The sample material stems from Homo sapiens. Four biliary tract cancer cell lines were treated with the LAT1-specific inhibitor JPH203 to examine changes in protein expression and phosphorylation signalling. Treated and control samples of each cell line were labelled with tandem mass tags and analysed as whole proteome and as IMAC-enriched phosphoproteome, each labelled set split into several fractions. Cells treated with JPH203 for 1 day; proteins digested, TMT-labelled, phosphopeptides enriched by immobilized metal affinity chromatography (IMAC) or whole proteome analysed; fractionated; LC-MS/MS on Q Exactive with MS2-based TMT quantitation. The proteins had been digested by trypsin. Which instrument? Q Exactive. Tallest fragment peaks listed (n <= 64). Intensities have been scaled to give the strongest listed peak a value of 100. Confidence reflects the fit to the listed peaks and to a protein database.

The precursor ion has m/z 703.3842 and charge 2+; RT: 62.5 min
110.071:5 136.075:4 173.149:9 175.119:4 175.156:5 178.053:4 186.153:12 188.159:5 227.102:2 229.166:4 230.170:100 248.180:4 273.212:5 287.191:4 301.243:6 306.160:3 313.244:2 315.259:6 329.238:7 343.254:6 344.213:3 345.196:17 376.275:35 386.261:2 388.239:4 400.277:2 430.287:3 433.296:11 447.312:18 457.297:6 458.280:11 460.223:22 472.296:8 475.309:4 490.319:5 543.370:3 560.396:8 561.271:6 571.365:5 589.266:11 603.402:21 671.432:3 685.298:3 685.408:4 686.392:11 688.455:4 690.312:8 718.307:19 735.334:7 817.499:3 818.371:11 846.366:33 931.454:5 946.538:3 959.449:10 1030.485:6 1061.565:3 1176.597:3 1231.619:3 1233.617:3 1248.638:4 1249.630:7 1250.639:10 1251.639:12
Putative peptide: (tmt)-DDEEQIAK(tmt) (99%)
Modified residues: a TMT 6/10/11-plex tag on the N-terminus and a TMT 6/10/11-plex tag on K8
Molecular formula: C54[13C]8H102N12[15N]2O22
Calculated mass: 1404.7502 Da
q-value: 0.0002
Organism: Homo sapiens
Order taken from the database: none
Identified fragments:
  376.275 y1 +K(tmt)
  447.312 y2 +A
  560.396 y3 +I
  688.455 y4 +Q
  817.499 y5 +E
  946.538 y6 +E
  1061.565 y7 +D
  345.196 b1 +(tmt)-D
  460.223 b2 +D
  589.266 b3 +E
  718.307 b4 +E
  846.366 b5 +Q
  959.449 b6 +I
  1030.485 b7 +A
  430.287 y2-NH3
  543.370 y3-NH3
  671.432 y4-NH3
  561.271 a3
  690.312 a4
  818.371 a5
  931.454 a6
  230.170 cleaved tag